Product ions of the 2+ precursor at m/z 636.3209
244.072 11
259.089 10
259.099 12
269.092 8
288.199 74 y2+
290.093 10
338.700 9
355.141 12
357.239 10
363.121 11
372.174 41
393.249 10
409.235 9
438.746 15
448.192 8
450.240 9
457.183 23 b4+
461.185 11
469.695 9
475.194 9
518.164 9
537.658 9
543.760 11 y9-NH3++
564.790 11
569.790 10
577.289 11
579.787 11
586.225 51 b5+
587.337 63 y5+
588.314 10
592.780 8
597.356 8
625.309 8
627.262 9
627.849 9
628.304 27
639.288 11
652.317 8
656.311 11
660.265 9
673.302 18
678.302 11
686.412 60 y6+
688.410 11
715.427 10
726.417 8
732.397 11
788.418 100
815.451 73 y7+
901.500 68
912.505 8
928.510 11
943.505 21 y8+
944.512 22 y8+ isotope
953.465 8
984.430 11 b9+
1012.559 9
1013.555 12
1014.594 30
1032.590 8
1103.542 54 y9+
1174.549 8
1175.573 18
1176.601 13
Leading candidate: PAC[Carbamidomethyl]QEVALDIR - 0.99
Modified residues: carbamidomethylation on C3; Formula: C53H90N16O18S; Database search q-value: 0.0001; Observed mass: 1270.627 Da

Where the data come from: The sample was digested using trypsin. Measurements were performed with timsTOF Pro as the instrument.